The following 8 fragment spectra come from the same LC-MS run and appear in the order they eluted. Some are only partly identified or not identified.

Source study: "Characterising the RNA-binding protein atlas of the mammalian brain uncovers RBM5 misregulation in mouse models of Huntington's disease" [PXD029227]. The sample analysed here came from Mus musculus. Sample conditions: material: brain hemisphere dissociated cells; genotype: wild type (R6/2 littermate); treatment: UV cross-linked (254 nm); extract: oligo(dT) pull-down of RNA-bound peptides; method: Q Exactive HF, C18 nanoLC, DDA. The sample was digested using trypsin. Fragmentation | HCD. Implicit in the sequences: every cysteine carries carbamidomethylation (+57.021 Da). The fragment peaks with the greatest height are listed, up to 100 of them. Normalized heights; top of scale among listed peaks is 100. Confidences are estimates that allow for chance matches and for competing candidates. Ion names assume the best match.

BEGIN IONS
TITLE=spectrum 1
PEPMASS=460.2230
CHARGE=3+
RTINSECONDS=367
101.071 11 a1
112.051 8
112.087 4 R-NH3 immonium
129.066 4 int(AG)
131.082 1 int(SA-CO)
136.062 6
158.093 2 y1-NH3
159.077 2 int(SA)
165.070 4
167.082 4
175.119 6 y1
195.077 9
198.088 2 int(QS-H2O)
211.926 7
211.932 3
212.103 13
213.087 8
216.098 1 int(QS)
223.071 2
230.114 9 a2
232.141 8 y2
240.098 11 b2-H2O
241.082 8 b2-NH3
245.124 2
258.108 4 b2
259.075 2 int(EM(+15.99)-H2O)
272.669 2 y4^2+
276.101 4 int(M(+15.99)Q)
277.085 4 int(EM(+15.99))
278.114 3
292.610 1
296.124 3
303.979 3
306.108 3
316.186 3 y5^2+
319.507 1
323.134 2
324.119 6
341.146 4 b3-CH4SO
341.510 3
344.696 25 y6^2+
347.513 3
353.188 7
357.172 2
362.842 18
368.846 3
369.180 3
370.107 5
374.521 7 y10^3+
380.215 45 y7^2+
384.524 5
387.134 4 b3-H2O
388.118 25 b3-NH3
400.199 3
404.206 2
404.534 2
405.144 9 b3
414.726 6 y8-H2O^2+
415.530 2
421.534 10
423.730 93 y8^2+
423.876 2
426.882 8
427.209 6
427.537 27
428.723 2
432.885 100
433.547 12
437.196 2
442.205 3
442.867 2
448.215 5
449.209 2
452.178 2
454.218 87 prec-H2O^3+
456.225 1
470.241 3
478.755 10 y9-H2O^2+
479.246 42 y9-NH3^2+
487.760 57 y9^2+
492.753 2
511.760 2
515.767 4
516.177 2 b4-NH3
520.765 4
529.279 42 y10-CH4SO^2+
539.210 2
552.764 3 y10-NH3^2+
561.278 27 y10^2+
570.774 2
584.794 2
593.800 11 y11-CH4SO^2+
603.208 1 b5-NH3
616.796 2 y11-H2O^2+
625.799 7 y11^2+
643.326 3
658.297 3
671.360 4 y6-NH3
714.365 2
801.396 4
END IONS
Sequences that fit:
  QEM(+15.99)QSAGSQR(+28.03)GR - 0.85
  another sequence or form - 0.15
Theoretical neutral mass: 1377.6419 Da
Organism: Mus musculus

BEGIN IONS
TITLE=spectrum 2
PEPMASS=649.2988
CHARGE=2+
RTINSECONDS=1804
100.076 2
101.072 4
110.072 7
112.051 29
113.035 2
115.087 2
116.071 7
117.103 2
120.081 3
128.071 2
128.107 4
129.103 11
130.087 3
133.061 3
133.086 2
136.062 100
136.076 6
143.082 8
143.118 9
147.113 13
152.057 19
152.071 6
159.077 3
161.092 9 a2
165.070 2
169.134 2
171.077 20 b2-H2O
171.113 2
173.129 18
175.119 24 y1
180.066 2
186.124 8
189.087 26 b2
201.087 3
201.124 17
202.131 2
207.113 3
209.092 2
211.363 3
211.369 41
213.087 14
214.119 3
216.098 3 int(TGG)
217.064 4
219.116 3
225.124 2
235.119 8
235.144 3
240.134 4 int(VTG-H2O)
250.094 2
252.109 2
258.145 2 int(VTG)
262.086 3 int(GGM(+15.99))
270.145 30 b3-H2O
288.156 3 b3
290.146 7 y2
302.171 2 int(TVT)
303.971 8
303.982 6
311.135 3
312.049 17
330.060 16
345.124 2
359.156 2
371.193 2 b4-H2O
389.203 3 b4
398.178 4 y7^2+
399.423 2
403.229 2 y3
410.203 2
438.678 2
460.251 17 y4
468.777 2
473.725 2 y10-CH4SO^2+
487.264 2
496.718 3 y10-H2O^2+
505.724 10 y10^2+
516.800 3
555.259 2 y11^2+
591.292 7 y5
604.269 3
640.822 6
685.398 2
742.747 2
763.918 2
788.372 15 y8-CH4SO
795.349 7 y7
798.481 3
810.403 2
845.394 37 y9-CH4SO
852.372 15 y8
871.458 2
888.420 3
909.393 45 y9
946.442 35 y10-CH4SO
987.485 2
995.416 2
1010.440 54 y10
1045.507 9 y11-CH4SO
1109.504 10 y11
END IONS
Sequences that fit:
  STVTGGM(+15.99)GMGLDR - 0.98
Theoretical neutral mass: 1296.5802 Da
Organism: Mus musculus

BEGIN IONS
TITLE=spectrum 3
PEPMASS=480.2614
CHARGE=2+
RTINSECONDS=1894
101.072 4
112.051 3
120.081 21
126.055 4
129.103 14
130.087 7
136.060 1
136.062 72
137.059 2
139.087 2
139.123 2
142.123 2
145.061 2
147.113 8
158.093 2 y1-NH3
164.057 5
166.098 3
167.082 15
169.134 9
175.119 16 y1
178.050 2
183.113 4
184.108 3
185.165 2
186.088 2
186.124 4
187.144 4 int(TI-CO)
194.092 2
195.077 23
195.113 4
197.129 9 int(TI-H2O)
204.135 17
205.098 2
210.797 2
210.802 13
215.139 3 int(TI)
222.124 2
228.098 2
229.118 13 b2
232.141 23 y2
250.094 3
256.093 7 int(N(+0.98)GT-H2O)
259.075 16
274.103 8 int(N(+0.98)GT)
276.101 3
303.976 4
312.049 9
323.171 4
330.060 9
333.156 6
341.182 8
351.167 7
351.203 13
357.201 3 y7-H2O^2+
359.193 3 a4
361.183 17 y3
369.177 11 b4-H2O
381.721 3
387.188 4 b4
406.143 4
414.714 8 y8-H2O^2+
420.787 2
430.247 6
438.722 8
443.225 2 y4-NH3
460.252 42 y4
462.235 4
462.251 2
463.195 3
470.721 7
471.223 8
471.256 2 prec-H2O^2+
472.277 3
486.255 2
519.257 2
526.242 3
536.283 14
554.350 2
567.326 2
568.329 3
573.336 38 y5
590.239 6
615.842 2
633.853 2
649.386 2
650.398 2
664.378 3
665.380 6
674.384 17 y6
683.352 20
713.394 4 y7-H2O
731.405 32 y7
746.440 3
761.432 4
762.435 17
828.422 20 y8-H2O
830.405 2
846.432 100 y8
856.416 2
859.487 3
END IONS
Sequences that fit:
  LN(+0.98)GTIVEGR - 0.99
Theoretical neutral mass: 958.5084 Da
Organism: Mus musculus

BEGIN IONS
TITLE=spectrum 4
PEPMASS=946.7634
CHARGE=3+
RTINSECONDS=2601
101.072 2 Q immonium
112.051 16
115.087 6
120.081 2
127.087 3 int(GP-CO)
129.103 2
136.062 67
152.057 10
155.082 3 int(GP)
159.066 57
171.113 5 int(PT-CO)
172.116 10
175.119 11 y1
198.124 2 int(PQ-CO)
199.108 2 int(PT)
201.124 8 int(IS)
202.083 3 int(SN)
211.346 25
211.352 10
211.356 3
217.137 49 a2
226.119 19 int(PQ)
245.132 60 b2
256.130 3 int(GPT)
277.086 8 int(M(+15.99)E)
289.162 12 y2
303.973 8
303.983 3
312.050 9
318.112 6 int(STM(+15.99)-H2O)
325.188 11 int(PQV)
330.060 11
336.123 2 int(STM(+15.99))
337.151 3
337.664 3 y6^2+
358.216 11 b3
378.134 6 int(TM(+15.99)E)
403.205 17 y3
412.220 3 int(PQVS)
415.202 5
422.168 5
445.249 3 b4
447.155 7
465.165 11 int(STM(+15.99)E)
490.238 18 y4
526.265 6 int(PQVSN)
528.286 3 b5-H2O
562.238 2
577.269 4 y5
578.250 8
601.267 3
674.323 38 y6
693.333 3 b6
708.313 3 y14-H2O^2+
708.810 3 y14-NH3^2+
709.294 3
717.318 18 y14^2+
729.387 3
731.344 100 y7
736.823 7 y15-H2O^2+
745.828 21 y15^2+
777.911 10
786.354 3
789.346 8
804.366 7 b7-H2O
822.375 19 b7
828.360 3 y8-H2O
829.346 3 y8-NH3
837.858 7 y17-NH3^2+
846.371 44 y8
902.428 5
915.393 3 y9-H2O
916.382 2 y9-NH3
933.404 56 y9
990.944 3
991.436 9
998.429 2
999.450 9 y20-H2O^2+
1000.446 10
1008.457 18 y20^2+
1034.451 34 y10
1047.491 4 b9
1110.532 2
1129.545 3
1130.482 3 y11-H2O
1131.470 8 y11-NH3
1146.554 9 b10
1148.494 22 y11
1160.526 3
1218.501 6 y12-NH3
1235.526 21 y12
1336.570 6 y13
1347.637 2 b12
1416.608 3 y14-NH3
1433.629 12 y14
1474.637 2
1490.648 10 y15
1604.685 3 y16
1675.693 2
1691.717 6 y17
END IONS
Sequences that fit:
  MIISTM(+15.99)EPQVSNGPTSNTSN(+0.98)GPSSNNR via the M+1 peak - 0.90
Theoretical neutral mass: 2836.2604 Da
Organism: Mus musculus

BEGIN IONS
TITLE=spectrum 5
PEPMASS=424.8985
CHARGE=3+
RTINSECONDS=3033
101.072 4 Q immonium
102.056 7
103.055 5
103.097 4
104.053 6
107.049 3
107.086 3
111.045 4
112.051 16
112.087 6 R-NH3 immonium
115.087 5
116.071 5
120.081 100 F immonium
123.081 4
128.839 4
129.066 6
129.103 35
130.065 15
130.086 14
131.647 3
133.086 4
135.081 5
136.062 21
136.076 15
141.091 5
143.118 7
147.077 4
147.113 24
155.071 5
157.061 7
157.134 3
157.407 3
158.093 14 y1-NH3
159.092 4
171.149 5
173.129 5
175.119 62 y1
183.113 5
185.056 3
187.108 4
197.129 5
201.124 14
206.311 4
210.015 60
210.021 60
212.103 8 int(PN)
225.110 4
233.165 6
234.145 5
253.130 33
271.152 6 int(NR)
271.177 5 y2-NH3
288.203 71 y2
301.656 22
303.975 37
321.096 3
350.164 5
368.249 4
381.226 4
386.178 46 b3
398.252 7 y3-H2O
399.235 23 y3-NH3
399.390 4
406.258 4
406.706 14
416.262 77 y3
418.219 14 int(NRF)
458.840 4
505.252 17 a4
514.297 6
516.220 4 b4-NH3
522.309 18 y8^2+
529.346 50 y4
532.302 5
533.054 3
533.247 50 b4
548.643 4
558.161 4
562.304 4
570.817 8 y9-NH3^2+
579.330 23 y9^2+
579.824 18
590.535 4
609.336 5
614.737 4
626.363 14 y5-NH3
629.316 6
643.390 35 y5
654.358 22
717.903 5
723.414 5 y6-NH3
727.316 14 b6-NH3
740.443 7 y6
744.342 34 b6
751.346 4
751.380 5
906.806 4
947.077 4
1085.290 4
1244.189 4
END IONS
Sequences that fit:
  N(+0.98)NRFPNLQLR - 0.55
  NN(+0.98)RFPNLQLR - 0.45
Organism: Mus musculus

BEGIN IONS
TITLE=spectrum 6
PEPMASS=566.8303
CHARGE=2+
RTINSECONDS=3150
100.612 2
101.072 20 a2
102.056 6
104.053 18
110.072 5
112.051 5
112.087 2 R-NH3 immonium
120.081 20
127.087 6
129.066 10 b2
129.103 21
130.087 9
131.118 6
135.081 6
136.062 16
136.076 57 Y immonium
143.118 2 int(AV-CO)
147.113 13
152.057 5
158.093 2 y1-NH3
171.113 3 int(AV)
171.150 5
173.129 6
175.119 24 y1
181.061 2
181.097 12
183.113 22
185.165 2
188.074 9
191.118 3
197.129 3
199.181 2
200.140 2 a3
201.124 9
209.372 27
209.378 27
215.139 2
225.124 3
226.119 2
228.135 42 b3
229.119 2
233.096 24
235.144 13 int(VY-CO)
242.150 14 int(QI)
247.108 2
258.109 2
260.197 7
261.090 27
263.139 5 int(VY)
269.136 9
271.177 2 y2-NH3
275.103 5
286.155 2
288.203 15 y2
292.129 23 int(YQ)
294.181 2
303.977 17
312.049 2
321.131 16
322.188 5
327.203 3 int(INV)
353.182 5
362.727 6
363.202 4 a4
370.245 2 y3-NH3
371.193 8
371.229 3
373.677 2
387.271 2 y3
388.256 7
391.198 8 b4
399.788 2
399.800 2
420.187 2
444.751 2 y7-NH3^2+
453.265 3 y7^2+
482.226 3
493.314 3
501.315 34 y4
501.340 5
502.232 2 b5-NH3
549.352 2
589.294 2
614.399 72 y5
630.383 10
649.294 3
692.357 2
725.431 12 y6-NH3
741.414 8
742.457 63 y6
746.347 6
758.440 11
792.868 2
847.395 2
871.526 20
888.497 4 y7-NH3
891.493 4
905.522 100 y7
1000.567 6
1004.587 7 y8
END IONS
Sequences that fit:
  GAVYQINVLR - 0.99
Theoretical neutral mass: 1131.6400 Da
Organism: Mus musculus

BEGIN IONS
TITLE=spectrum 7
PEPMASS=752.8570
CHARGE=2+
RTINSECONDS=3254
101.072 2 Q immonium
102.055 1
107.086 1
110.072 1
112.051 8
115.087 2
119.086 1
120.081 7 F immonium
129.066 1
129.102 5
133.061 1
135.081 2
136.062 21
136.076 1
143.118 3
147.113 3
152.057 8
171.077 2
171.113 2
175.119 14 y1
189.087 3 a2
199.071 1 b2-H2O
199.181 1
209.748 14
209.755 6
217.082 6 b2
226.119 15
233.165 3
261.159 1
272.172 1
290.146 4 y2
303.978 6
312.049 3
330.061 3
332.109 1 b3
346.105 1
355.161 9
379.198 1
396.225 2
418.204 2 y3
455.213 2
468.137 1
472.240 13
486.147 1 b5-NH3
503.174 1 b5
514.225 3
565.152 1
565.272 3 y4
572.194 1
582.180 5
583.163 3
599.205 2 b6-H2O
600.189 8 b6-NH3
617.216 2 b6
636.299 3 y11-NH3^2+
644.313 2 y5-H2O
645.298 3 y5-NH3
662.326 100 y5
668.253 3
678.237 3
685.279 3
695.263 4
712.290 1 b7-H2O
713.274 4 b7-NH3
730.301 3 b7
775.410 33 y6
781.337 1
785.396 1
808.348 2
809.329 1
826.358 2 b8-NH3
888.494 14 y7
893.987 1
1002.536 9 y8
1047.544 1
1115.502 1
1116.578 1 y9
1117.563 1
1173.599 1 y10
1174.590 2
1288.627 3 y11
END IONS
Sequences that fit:
  TDN(+0.98)GNNLLPFQDR - 0.99
Theoretical neutral mass: 1503.6954 Da
Organism: Mus musculus

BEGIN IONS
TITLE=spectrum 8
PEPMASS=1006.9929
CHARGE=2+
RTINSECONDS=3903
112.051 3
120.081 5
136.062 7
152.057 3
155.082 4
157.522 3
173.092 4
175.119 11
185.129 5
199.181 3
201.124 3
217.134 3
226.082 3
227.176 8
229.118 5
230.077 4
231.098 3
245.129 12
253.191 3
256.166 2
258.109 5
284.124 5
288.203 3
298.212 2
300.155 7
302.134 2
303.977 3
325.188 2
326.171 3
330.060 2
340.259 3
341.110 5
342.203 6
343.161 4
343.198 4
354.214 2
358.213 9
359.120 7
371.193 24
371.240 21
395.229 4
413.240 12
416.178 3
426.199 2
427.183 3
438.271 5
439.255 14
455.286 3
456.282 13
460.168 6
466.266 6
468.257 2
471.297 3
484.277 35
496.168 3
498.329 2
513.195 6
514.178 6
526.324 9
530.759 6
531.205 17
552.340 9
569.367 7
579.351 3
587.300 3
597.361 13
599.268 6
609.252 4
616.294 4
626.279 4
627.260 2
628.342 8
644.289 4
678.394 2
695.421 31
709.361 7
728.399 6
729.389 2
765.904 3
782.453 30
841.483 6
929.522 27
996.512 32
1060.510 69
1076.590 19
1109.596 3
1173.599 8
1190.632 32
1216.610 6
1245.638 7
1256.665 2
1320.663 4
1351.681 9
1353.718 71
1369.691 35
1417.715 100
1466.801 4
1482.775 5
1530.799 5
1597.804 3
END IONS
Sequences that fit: unassigned